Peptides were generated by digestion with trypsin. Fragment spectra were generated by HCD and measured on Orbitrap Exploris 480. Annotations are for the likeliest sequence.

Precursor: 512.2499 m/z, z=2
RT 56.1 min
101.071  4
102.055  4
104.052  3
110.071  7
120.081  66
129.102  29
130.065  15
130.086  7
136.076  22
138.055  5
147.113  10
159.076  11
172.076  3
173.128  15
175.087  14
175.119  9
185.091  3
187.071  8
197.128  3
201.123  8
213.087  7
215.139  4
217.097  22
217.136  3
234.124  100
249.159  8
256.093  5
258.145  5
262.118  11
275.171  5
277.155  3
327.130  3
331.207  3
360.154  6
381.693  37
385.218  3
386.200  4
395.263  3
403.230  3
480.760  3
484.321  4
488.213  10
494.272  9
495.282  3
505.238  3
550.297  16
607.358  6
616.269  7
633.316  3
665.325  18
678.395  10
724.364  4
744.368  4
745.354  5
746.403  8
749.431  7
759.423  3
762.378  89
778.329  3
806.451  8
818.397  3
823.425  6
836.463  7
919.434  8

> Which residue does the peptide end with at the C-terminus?
Lysine, written K.

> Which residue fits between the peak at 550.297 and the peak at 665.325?
Taking the difference yields 115.028, in agreement with aspartate (D), residue mass 115.027.

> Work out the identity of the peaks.
147.113: y1, 275.171: y2, 403.230: y3, 550.297: y4, 665.325: y5, 762.378: y6, 381.693: y6^2, 262.118: b2, 129.102: y1-H2O, 130.086: y1-NH3, 258.145: y2-NH3, 385.218: y3-H2O, 386.200: y3-NH3, 744.368: y6-H2O, 745.354: y6-NH3, 234.124: a2, 185.091: internal PD-CO, 213.087: internal PD, 360.154: internal FPD, 488.213: internal PDFQ, 616.269: internal PDFQQ, 101.071: immonium Q, 120.081: immonium F

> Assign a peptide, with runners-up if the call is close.
NFPDFQQK (0.99)
Probable co-eluting peptide: DASAALYGVR (2+, m/z 511.77): 175.119: y1, 187.071: b2, 331.207: y3, 494.272: y4, 607.358: y5, 678.395: y6, 749.431: y7, 836.463: y8